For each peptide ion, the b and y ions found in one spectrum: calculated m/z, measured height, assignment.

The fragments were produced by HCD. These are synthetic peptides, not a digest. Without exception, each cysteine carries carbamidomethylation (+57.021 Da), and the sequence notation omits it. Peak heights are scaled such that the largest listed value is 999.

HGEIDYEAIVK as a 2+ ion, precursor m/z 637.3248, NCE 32
147.113 540 y1
195.088 491 b2
246.181 672 y2
324.130 279 b3
358.156 49 b6^2
359.265 131 y3
422.677 229 b7^2
430.302 197 y4
437.214 147 b4
458.196 147 b8^2
552.241 328 b5
559.345 49 y5
715.305 229 b6
722.408 115 y6
837.435 98 y7
844.347 442 b7
915.384 999 b8
950.519 98 y8
1028.468 410 b9
1079.562 115 y9
1127.537 82 b10
1136.583 295 y10

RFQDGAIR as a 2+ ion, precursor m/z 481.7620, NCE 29
175.119 589 y1
288.203 30 y2
416.262 999 y4
432.235 70 b3
531.289 80 y5
547.262 909 b4
604.284 130 b5
659.347 170 y6
675.321 480 b6
788.405 300 b7
806.416 300 y7

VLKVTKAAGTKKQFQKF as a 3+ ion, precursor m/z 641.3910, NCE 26
213.160 166 b2
741.925 333 y13^2
791.459 833 y14^2
814.996 166 b15^2
855.507 999 y15^2

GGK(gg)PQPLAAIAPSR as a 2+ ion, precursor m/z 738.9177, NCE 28
357.188 659 b3
359.204 110 y3
430.241 100 y4
448.272 30 y9^2
543.325 40 y5
560.827 150 y11^2
582.299 90 b5
614.362 80 y6
681.896 160 y12^2
685.399 70 y7
710.407 20 y13^2
792.436 20 b7
863.473 40 b8
895.536 460 y9
934.510 20 b9
1023.595 40 y10
1047.595 70 b10
1118.632 60 b11
1120.647 999 y11

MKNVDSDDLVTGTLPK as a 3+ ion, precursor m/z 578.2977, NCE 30
147.113 60 y1
244.166 549 y2
260.143 20 b2
308.687 30 y6^2
357.250 50 y3
358.221 30 y7^2
374.186 30 b3
453.187 100 b8^2
458.297 40 y4
473.254 50 b4
509.729 10 b9^2
515.319 260 y5
588.281 60 b5
616.366 999 y6
715.435 410 y7
790.340 40 b7
828.519 40 y8
905.367 430 b8
943.546 10 y9
1018.451 330 b9
1117.519 40 b10

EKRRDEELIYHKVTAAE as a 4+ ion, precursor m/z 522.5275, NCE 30
148.060 763 y1
219.098 183 y2
343.191 97 b5^2
378.206 21 y7^2
407.712 21 b6^2
459.738 21 y8^2
472.233 54 b7^2
490.588 21 b11^3
516.280 32 y9^2
528.775 129 b8^2
533.286 129 b12^3
566.309 140 b13^3
585.317 183 b9^2
599.992 140 b14^3
610.655 21 y15^3
618.346 204 y6
623.671 494 b15^3
637.343 32 y11^2
647.350 999 b16^3
653.353 64 y16^3
666.849 172 b10^2
735.378 172 b11^2
755.405 32 y7
799.426 32 b12^2

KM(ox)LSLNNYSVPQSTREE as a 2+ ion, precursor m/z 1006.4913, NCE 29
148.060 20 y1
276.138 50 b2
389.222 40 b3
433.204 30 y3
534.252 30 y4
589.338 60 b5
621.284 60 y5
749.342 30 y6
846.395 999 y7
868.443 30 b15^2
932.965 130 b16^2
942.444 90 y16^2
945.464 140 y8
980.487 30 b8
1032.496 200 y9
1067.519 60 b9
1166.587 90 b10
1195.559 80 y10
1309.602 50 y11
1423.645 70 y12

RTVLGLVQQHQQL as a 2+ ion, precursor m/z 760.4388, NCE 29
132.102 20 y1
258.156 10 b2
260.160 40 y2
320.711 10 b6^2
357.224 60 b3
388.219 90 y3
470.309 70 b4
498.303 20 b9^2
525.278 220 y4
527.330 20 b5
566.833 320 b10^2
630.862 999 b11^2
640.414 140 b6
653.337 40 y5
694.891 779 b12^2
739.482 230 b7
781.395 80 y6
867.541 210 b8
880.464 50 y7
995.600 390 b9
1050.569 40 y9
1132.659 370 b10
1163.653 20 y10
1260.717 60 b11

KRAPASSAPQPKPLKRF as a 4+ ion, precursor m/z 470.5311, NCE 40
227.150 80 b4^2
262.669 40 b5^2
285.203 40 b2
306.185 30 b6^2
322.187 50 y2
330.713 100 y5^2
332.186 40 b10^3
349.701 50 b7^2
356.240 60 b3
370.898 60 y9^3
385.219 280 b8^2
394.761 30 y6^2
433.746 50 b9^2
443.287 130 y7^2
450.282 70 y3
497.775 20 b10^2
524.330 80 b5
555.843 200 y9^2
563.366 90 y4
591.361 70 y10^2
611.362 40 b6
634.877 50 y11^2
660.419 999 y5
678.393 50 y12^2
698.394 50 b7
713.912 10 y13^2
769.432 190 b8
788.514 70 y6
885.567 649 y7
994.543 20 b10
1013.625 30 y8
1110.678 40 y9

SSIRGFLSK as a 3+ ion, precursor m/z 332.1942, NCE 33
147.113 949 y1
175.071 170 b2
234.145 999 y2
347.229 130 y3
354.214 60 y6^2
410.756 170 y7^2
444.257 30 b4
454.272 120 y8^2
501.278 50 b5
551.319 110 y5
648.346 70 b6
707.420 60 y6
761.430 180 b7

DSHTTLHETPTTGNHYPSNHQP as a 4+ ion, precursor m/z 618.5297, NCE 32
116.071 825 y1
203.066 217 b2
244.129 130 y2
340.125 174 b3
340.162 130 y6^2
381.188 87 y3
396.685 652 b7^2
441.173 130 b4
461.207 869 b8^2
490.223 174 y8^2
511.731 869 b9^2
542.221 130 b5
543.913 521 b15^3
547.244 217 y9^2
582.263 217 y5
598.268 174 b16^3
655.305 391 b6
661.305 174 b12^2
679.316 999 y6
689.815 130 b13^2
697.644 174 b19^3
725.329 348 y13^2
743.330 174 b20^3
746.837 521 b14^2
792.363 174 b7
815.366 217 b15^2
842.379 174 y7
896.898 130 b16^2
1022.454 174 b9
1045.962 130 b19^2

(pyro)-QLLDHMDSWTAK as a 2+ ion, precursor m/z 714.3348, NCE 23
147.113 539 y1
218.150 430 y2
319.198 350 y3
338.207 80 b3
488.221 999 y8^2
505.277 80 y4
545.735 539 y9^2
590.293 529 b5
592.309 450 y5
602.277 240 y10^2
605.763 90 b10^2
707.336 629 y6
721.334 230 b6
836.361 480 b7
838.376 689 y7
923.393 210 b8
975.435 260 y8
1090.462 180 y9
1109.472 90 b9
1210.520 180 b10
1281.557 240 b11

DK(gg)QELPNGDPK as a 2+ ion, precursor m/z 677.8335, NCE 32
147.113 130 y1
244.166 999 y2
358.172 150 b2
416.214 60 y4
486.231 130 b3
530.257 60 y5
620.320 50 y10^2
627.310 809 y6
728.357 190 b5
740.394 230 y7
869.436 360 y8
997.495 310 y9
1111.501 150 b9

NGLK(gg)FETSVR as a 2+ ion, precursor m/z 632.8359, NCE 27
172.072 170 b2
175.119 130 y1
274.187 40 y2
285.156 210 b3
361.219 90 y3
462.267 200 y4
490.762 280 y7^2
527.294 160 b4
547.304 250 y8^2
575.814 460 y9^2
591.310 290 y5
674.362 40 b5
738.378 999 y6
980.516 659 y7
1093.600 60 y8